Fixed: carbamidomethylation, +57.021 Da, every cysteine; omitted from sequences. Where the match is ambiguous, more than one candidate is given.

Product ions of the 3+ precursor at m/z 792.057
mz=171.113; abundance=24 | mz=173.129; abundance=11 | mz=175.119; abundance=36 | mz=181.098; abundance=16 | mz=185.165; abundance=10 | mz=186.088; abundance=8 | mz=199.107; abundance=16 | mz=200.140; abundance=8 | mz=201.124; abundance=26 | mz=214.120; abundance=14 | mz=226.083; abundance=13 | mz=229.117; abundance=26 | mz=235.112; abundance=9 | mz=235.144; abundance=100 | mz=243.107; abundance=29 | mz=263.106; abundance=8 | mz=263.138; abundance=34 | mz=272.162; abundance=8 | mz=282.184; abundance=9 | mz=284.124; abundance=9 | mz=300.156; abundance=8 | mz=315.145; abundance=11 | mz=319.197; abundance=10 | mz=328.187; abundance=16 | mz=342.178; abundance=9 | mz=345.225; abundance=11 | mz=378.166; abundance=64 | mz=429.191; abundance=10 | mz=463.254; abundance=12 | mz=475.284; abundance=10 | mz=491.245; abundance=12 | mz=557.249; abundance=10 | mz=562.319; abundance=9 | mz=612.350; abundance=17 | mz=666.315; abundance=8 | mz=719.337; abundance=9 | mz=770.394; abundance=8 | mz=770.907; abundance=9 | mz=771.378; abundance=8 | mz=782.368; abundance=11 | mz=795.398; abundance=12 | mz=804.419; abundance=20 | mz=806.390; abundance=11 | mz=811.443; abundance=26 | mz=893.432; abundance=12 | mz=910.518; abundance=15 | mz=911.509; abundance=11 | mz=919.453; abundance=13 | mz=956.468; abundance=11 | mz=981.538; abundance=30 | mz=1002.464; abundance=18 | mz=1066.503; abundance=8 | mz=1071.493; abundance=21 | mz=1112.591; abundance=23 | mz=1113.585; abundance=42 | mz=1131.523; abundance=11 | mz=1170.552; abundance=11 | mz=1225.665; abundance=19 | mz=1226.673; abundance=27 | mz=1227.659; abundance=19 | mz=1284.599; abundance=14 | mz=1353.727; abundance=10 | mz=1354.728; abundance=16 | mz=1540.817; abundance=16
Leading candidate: QNPADVAVLSALEM[Oxidation]DGSTVDAVR
ID confidence: 0.90
Monoisotopic mass: 2373.1482 Da | Share of listed intensity explained: 14% | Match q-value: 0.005 | From protein: Elongation factor Ts (tsf, Q1LNF7) | Position in protein: 103-125 | Taxon: Cupriavidus metallidurans | Neutral mass: 2373.149 Da
Peaks accounted for: 175.119 -> y1+ +R | 345.225 -> y3+ +AV | 804.419 -> y8+ | 919.453 -> y9+ +D | 1066.503 -> y10+ +M[Oxidation] | 243.107 -> b2+ +QN | 795.398 -> b8+ | 1131.523 -> y11-CH4SO+ | 226.083 -> b2-NH3+
Probably mixed in: YVDLVNQWQIMAVAQHGVTAK (3+), giving 263.138 -> b2+ | 319.197 -> y3+ | 378.166 -> b3+ | 475.284 -> y5+ | 612.350 -> y6+ | 811.443 -> y8+ | 910.518 -> y9+ | 1112.591 -> y11+ | 1225.665 -> y12+ | 1353.727 -> y13+

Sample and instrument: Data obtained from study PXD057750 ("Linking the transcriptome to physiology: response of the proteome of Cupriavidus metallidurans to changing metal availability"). Material from Cupriavidus metallidurans CH34 was analysed. Proteins were cut into peptides with trypsin. The spectra come from Orbitrap Exploris 480, and fragmentation was by HCD.